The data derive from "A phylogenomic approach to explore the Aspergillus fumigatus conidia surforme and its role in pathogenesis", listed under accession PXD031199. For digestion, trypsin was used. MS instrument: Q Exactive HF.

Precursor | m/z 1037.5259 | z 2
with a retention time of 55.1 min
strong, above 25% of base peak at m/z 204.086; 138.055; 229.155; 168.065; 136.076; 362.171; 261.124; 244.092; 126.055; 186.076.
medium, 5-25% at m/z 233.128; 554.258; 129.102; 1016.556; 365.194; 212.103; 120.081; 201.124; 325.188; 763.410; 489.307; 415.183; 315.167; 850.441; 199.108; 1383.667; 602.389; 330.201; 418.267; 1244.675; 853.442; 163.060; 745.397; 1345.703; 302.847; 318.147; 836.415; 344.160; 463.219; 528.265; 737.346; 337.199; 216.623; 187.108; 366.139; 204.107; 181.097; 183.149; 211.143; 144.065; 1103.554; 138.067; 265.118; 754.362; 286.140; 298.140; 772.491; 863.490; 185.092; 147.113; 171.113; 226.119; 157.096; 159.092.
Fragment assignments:
- 136.076: Imm-Y
- 171.113: b2
- 211.143: y2-H2O
- 229.155: y2
- 330.201: y3
- 337.199: a4
- 365.194: b4
- 745.397: b8-H2O
- 763.410: b8
- 850.441: b9
- 1103.554: b12-H2O
Possible sequences:
#1 GIGHPTTVSPSSYVTPYTPL (0.90)
Chemical formula: C95H144N22O30
Monoisotopic mass: 2073.0419 Da
Precursor mass error: -2.2 ppm
Intensity explained: 18%
Bonds covered: 6 of 19
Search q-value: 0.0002
Order not fixed by the main ion series: G1-I2, G3-H4, P5-V8, P10-Y17, P19-L20